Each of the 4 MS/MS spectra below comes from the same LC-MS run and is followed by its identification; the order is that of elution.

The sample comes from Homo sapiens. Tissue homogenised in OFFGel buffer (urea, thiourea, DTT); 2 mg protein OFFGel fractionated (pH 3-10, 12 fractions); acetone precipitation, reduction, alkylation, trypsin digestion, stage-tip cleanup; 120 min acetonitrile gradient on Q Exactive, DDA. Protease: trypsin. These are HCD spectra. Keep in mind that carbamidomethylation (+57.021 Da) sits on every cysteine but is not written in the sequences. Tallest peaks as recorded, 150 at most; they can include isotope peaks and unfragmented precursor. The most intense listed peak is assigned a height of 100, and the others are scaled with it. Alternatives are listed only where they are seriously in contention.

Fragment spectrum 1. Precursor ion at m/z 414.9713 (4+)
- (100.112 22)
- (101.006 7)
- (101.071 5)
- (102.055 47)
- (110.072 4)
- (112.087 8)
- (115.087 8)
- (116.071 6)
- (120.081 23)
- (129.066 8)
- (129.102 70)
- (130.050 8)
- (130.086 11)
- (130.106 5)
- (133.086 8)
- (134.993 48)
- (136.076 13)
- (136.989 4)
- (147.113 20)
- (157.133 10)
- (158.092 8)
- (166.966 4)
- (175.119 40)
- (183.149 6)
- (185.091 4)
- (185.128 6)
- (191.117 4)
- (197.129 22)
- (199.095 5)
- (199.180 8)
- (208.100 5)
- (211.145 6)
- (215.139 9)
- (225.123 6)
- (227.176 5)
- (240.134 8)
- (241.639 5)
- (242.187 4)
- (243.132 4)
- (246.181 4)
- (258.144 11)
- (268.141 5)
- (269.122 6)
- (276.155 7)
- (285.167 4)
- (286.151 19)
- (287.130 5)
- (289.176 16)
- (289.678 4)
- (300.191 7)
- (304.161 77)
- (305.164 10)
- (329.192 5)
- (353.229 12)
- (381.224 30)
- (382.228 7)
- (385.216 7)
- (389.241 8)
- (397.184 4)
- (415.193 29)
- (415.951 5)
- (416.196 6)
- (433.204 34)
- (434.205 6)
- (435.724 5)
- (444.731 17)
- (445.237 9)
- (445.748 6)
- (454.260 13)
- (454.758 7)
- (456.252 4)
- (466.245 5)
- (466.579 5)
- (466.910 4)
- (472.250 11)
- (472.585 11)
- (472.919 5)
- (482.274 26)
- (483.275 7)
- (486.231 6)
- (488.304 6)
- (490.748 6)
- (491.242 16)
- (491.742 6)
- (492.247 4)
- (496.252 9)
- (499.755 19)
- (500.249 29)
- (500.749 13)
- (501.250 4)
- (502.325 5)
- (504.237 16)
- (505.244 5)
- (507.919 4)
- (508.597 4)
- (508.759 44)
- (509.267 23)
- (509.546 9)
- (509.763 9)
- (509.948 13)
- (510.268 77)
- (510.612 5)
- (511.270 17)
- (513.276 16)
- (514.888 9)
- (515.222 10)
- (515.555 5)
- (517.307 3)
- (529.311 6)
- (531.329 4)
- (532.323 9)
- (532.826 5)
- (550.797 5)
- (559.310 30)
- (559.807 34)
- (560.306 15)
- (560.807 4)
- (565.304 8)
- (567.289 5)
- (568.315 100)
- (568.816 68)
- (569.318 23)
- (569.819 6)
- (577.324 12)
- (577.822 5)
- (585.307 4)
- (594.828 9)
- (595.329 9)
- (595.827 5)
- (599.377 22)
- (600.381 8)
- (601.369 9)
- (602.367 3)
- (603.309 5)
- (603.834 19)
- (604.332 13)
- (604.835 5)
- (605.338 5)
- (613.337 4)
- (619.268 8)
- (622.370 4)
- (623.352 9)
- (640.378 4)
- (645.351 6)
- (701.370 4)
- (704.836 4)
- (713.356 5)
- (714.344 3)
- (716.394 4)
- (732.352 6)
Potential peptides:
* ELRELQRLDAEER | 99%
PTMs: none | Molecular formula: C68H117N23O25 | Monoisotopic mass: 1655.8591 Da | Precursor error: -1.8 ppm | Taxon: Homo sapiens
Peak labels: 101.071 [immonium Q] | 102.055 [a1] | 112.087 [immonium R-NH3] | 158.092 [y1-NH3] | 175.119 [y1] | 191.117 [b3-H2O 2+] | 208.100 [y3-H2O 2+] | 215.139 [a2] | 225.123 [b2-H2O] | 243.132 [b2] | 285.167 [internal QR] | 286.151 [y2-H2O] | 304.161 [y2] | 305.164 [y2 isotope] | 381.224 [b3-H2O] | 382.228 [b3-H2O isotope] | 385.216 [b6 2+] | 415.193 [y3-H2O] | 416.196 [y3-H2O isotope] | 433.204 [y3] | 434.205 [y3 isotope] | 435.724 [y7-H2O 2+] | 444.731 [y7 2+] | 445.237 [y7 2+ isotope] | 454.260 [b7-H2O 2+] | 454.758 [b7-H2O 2+ isotope] | 472.250 [y11 3+] | 472.585 [y11 3+ isotope] | 472.919 [y11 3+ 2nd isotope] | 486.231 [y4-H2O] | 499.755 [y8-H2O 2+] | 500.249 [y8-NH3 2+] | 500.749 [y8-NH3 2+ isotope] | 501.250 [y8-NH3 2+ 2nd isotope] | 504.237 [y4] | 505.244 [y4 isotope] | 508.759 [y8 2+] | 509.948 [y12 3+] | 510.268 [b4-H2O] | 511.270 [b4-H2O isotope] | 513.276 [internal QRLD] | 565.304 [y9 2+] | 568.315 [b9-H2O 2+] | 568.816 [b9-H2O 2+ isotope] | 569.318 [b9-H2O 2+ 2nd isotope] | 569.819 [b9-H2O 2+ 3rd isotope] | 577.324 [b9 2+] | 577.822 [b9 2+ isotope] | 603.834 [b10-H2O 2+] | 604.332 [b10-H2O 2+ isotope] | 604.835 [b10-H2O 2+ 2nd isotope] | 605.338 [b10-H2O 2+ 3rd isotope] | 619.268 [y5] | 623.352 [b5-H2O] | 714.344 [y6-H2O] | 732.352 [y6]

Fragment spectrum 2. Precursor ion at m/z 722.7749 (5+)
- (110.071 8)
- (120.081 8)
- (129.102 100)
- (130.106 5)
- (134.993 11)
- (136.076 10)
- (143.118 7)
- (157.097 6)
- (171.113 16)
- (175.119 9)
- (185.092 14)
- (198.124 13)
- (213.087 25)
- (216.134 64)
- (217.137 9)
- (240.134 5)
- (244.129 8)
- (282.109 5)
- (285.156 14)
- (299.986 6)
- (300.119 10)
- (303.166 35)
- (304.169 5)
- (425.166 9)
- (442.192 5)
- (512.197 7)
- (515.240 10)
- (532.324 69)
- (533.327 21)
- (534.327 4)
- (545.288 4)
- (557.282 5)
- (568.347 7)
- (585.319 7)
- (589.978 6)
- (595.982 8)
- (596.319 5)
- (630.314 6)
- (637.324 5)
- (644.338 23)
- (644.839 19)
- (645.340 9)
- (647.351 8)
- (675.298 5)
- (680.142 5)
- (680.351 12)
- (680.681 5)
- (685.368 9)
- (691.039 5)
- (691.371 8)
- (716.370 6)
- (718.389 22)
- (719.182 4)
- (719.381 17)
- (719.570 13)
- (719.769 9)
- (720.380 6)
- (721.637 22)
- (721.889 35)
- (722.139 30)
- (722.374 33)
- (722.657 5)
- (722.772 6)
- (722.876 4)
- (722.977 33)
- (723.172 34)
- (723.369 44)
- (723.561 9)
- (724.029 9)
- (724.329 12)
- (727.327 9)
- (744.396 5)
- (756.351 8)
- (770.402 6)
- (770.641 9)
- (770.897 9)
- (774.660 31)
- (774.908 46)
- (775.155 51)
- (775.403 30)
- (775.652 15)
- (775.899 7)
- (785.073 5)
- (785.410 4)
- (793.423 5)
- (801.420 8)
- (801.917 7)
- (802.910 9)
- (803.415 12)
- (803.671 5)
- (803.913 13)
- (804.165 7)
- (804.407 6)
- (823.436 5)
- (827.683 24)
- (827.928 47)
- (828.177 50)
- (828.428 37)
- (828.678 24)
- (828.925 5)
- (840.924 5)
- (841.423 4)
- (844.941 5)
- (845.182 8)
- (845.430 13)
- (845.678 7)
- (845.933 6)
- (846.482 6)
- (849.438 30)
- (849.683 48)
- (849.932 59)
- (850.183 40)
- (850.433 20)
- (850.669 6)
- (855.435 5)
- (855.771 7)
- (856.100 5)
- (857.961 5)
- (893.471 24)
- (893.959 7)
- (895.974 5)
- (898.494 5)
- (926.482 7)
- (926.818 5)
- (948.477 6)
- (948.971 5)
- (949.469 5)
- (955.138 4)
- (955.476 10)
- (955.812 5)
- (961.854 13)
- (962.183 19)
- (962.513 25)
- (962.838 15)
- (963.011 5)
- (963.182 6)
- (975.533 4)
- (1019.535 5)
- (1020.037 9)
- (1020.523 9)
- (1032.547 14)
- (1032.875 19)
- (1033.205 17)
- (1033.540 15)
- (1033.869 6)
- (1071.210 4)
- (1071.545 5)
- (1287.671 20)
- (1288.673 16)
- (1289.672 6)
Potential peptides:
* SKSPDPDPNLSHDRIVHINSIPTNEKADPFLR | 99%
PTMs: none | Molecular formula: C157H249N47O51 | Monoisotopic mass: 3608.8336 Da | Precursor error: +1.3 ppm | Taxon: Homo sapiens
Peak labels: 110.071 [immonium H] | 120.081 [immonium F] | 175.119 [y1] | 198.124 [b2-H2O] | 216.134 [b2] | 217.137 [b2 isotope] | 282.109 [internal SPD-H2O] | 285.156 [b3-H2O] | 300.119 [internal SPD] | 303.166 [b3] | 304.169 [b3 isotope] | 425.166 [internal PDPD] | 442.192 [internal PTNE] | 532.324 [y4] | 533.327 [y4 isotope] | 534.327 [y4 2nd isotope] | 545.288 [y9 2+] | 644.338 [y11 2+] | 644.839 [y11 2+ isotope] | 645.340 [y11 2+ 2nd isotope] | 647.351 [y5] | 718.389 [y6] | 722.772 [p 5+] | 727.327 [b7] | 744.396 [y13 2+] | 801.420 [y14 2+] | 801.917 [y14 2+ isotope] | 846.482 [y7] | 857.961 [y15 2+] | 926.482 [y16 2+] | 948.477 [b17 2+] | 948.971 [b17 2+ isotope] | 949.469 [b17 2+ 2nd isotope] | 961.854 [y25 3+] | 962.183 [y25 3+ isotope] | 962.513 [y25 3+ 2nd isotope] | 975.533 [y8] | 1287.671 [y11] | 1288.673 [y11 isotope] | 1289.672 [y11 2nd isotope]

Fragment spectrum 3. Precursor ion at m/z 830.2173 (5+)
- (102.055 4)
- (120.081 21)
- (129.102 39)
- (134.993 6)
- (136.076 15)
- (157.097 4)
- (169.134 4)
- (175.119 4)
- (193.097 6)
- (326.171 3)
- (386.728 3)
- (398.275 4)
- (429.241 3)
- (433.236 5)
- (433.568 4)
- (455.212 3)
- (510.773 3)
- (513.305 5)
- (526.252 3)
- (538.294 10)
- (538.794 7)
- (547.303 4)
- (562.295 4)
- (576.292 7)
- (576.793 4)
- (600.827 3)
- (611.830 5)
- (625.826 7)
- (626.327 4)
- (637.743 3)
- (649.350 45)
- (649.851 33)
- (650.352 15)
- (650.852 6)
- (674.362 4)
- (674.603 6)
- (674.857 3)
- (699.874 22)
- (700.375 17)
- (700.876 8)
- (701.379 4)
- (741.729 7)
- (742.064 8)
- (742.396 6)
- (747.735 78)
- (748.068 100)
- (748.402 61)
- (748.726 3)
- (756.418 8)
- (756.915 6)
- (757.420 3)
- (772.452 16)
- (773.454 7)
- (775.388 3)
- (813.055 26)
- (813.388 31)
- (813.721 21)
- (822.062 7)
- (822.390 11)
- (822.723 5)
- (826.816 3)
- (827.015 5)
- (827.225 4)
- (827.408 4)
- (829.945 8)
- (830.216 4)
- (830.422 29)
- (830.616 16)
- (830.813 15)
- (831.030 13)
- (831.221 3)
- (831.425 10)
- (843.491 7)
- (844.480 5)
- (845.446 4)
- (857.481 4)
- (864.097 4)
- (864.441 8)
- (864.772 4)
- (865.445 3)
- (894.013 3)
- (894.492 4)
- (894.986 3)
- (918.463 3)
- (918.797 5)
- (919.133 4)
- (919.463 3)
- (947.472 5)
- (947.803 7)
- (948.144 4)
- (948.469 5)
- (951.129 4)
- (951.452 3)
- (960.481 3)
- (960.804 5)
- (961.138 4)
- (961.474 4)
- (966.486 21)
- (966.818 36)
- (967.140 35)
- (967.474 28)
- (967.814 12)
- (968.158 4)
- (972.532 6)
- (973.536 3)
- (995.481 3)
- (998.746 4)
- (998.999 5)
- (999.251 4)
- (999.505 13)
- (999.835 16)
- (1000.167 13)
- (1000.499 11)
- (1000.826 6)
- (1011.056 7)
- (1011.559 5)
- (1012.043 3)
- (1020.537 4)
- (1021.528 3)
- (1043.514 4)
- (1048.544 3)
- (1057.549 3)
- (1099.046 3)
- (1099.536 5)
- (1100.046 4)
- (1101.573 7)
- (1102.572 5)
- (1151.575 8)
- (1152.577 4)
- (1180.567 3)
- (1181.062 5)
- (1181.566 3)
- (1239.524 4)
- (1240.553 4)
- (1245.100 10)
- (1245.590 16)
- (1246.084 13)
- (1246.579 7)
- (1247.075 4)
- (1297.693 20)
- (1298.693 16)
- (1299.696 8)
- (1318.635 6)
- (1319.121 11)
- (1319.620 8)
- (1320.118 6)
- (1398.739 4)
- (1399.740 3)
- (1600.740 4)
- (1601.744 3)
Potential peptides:
* GVKIDKTDYMVGSYGPRAEEYEFLTPVEEAPKGMLAR | 99%
PTMs: none | Molecular formula: C185H288N46O58S2 | Monoisotopic mass: 4146.0442 Da | Precursor error: +1.4 ppm | Taxon: Homo sapiens
Peak labels: 102.055 [immonium E] | 120.081 [immonium F] | 129.102 [a2] | 136.076 [immonium Y] | 157.097 [b2] | 175.119 [y1] | 326.171 [internal PVE] | 386.728 [y7 2+] | 398.275 [b4] | 429.241 [b8 2+] | 433.236 [y12 3+] | 433.568 [y12 3+ isotope] | 455.212 [internal PVEE] | 510.773 [b9 2+] | 513.305 [b5] | 526.252 [internal PVEEA] | 547.303 [y5] | 576.292 [b10 2+] | 576.793 [b10 2+ isotope] | 600.827 [y11 2+] | 625.826 [b11 2+] | 626.327 [b11 2+ isotope] | 649.350 [y12 2+] | 649.851 [y12 2+ isotope] | 650.352 [y12 2+ 2nd isotope] | 650.852 [y12 2+ 3rd isotope] | 699.874 [y13 2+] | 700.375 [y13 2+ isotope] | 700.876 [y13 2+ 2nd isotope] | 701.379 [y13 2+ 3rd isotope] | 756.418 [y14 2+] | 756.915 [y14 2+ isotope] | 757.420 [y14 2+ 2nd isotope] | 772.452 [y7] | 773.454 [y7 isotope] | 826.816 [p-NH3 5+] | 827.015 [p-NH3 5+ isotope] | 830.216 [p 5+] | 843.491 [y8] | 857.481 [b8] | 864.097 [y23 3+] | 918.463 [y24 3+] | 918.797 [y24 3+ isotope] | 919.133 [y24 3+ 2nd isotope] | 919.463 [y24 3+ 3rd isotope] | 947.472 [y25 3+] | 947.803 [y25 3+ isotope] | 948.144 [y25 3+ 2nd isotope] | 966.486 [y26 3+] | 966.818 [y26 3+ isotope] | 972.532 [y9] | 973.536 [y9 isotope] | 999.505 [y27 3+] | 999.835 [y27 3+ isotope] | 1000.167 [y27 3+ 2nd isotope] | 1000.499 [y27 3+ 3rd isotope] | 1020.537 [b9] | 1099.046 [b20 2+] | 1101.573 [y10] | 1102.572 [y10 isotope] | 1151.575 [b10] | 1152.577 [b10 isotope] | 1180.567 [b21 2+] | 1181.062 [b21 2+ isotope] | 1181.566 [b21 2+ 2nd isotope] | 1245.100 [b22 2+] | 1297.693 [y12] | 1298.693 [y12 isotope] | 1299.696 [y12 2nd isotope] | 1318.635 [b23 2+] | 1398.739 [y13] | 1399.740 [y13 isotope]

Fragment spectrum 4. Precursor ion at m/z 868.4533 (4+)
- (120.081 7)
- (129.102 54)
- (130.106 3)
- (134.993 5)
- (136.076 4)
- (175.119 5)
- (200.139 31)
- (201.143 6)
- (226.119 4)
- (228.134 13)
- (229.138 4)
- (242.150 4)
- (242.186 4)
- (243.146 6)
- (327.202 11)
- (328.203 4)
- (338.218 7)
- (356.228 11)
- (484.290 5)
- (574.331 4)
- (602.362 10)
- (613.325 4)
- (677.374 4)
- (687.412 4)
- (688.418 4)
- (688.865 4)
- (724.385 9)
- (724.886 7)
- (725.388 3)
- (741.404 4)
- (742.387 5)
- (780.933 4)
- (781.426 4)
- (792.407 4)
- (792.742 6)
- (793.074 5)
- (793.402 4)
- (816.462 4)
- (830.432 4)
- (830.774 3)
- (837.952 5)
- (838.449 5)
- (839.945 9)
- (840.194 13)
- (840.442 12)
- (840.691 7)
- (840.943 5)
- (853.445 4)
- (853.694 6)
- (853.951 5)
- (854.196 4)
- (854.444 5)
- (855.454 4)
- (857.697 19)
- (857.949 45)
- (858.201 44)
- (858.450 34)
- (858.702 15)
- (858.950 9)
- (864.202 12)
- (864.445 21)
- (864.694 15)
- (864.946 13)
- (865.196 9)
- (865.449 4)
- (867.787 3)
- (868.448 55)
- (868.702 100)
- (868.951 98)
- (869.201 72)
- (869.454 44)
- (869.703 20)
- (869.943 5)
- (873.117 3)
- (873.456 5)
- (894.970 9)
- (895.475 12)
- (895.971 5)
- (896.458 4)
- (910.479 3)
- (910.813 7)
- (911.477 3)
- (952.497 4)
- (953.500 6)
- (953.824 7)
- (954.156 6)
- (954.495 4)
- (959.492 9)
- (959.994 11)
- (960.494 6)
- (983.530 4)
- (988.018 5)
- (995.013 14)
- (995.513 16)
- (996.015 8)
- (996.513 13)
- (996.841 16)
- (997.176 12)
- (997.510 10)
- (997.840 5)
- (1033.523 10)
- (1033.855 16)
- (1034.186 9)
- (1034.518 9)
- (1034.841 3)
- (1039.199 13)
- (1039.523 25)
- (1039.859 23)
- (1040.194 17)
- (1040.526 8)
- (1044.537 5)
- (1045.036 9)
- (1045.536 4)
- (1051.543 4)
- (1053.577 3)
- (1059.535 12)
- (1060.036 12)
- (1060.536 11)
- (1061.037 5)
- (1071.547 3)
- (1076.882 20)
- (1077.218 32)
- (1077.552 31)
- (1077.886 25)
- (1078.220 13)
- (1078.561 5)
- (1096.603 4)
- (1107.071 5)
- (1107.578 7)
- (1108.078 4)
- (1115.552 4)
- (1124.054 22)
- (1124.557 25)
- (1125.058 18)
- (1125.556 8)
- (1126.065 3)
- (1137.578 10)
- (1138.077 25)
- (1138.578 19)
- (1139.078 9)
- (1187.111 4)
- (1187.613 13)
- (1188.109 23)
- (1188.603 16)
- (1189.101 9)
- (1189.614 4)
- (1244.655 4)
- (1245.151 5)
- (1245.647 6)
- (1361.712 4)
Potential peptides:
* [Carbamyl]-AKLQEEIQLKEEAENNLAAFRADVDAATLAR | 99%
PTMs: carbamylation on the N-terminus | Molecular formula: C148H244N44O52 | Monoisotopic mass: 3469.7801 Da | Precursor error: +1.1 ppm | Taxon: Homo sapiens
Peak labels: 120.081 [immonium F] | 175.119 [y1] | 226.119 [b2-NH3] | 243.146 [b2] | 338.218 [b3-H2O] | 356.228 [b3] | 484.290 [b4] | 602.362 [y6] | 613.325 [b5] | 677.374 [b11 2+] | 688.865 [y13 2+] | 724.385 [y14 2+] | 724.886 [y14 2+ isotope] | 725.388 [y14 2+ 2nd isotope] | 742.387 [b6] | 780.933 [y15 2+] | 792.407 [y22 3+] | 792.742 [y22 3+ isotope] | 793.074 [y22 3+ 2nd isotope] | 793.402 [y22 3+ 3rd isotope] | 816.462 [y8] | 837.952 [y16 2+] | 838.449 [y16 2+ isotope] | 839.945 [y30 4+] | 840.194 [y30 4+ isotope] | 840.442 [y30 4+ 2nd isotope] | 840.691 [y30 4+ 3rd isotope] | 864.202 [p-NH3 4+] | 864.445 [p-NH3 4+ isotope] | 864.694 [p-NH3 4+ 2nd isotope] | 864.946 [p-NH3 4+ 3rd isotope] | 894.970 [y17 2+] | 895.475 [y17 2+ isotope] | 895.971 [y17 2+ 2nd isotope] | 910.479 [y25 3+] | 910.813 [y25 3+ isotope] | 953.500 [y26 3+] | 959.492 [y18 2+] | 959.994 [y18 2+ isotope] | 960.494 [y18 2+ 2nd isotope] | 983.530 [b8] | 995.013 [y19 2+] | 995.513 [y19 2+ isotope] | 996.015 [y19 2+ 2nd isotope] | 996.513 [y19 2+ 3rd isotope] | 1039.199 [y28 3+] | 1059.535 [y20 2+] | 1060.036 [y20 2+ isotope] | 1060.536 [y20 2+ 2nd isotope] | 1061.037 [y20 2+ 3rd isotope] | 1076.882 [y29 3+] | 1077.218 [y29 3+ isotope] | 1077.552 [y29 3+ 2nd isotope] | 1077.886 [y29 3+ 3rd isotope] | 1096.603 [b9] | 1115.552 [y21-NH3 2+] | 1124.054 [y21 2+] | 1124.557 [y21 2+ isotope] | 1125.058 [y21 2+ 2nd isotope] | 1125.556 [y21 2+ 3rd isotope] | 1188.109 [y22 2+] | 1188.603 [y22 2+ isotope] | 1189.101 [y22 2+ 2nd isotope] | 1244.655 [y23 2+] | 1245.151 [y23 2+ isotope] | 1245.647 [y23 2+ 2nd isotope]